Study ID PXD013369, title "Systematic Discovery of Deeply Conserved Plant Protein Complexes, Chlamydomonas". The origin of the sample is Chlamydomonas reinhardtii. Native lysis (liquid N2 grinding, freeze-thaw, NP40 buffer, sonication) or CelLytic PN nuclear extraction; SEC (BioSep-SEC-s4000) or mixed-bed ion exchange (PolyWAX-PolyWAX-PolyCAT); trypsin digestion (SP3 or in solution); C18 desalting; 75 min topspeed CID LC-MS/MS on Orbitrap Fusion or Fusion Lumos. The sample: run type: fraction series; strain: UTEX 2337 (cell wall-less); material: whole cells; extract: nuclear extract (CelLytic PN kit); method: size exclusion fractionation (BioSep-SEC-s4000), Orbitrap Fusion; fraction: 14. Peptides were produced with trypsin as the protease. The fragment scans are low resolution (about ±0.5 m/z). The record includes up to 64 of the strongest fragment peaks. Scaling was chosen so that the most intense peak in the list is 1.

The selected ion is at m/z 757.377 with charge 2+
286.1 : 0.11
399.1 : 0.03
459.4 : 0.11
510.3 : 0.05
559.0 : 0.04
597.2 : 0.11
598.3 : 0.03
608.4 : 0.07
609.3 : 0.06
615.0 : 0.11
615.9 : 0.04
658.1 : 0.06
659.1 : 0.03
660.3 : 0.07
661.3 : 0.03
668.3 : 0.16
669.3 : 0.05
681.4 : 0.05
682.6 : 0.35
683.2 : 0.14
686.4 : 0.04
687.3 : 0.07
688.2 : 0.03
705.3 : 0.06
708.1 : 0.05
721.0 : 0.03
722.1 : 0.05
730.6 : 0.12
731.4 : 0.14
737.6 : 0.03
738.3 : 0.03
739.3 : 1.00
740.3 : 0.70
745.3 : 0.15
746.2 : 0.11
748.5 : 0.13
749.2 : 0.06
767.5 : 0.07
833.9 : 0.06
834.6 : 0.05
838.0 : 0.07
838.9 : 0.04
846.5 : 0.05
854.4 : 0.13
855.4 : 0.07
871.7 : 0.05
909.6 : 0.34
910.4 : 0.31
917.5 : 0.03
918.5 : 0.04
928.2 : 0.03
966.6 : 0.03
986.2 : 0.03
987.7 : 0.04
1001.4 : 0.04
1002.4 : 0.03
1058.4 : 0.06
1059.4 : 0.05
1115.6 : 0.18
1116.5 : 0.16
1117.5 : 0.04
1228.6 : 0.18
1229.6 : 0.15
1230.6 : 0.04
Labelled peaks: b(2) (286.1), y(4) (510.3), y(5) (597.2), y(5) 13C (598.3), y(12)++ (615.0), b(6) (660.3), b(6) 13C (661.3), y(6) (668.3), y(6) 13C (669.3), precursor-H2O++ (748.5), y(7) (767.5), b(8) (846.5), y(8) (854.4), y(8) 13C (855.4), b(9) (917.5), y(9) (1001.4), y(9) 13C (1002.4), y(10) (1058.4), y(10) 13C (1059.4), y(11) (1115.6), y(11) 13C (1116.5), y(12) (1228.6), y(12) 13C (1229.6)
Likeliest peptide: VWLGGFSVASYGDR
P(correct): 0.99
Mods: none | Elemental formula: C70H100N18O20 | Calculated mass: 1512.7361 Da | Share of listed intensity explained: 30% | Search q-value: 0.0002 | Neutral mass: 1512.739 Da | Order taken from the database: V1-W2, Y11-R14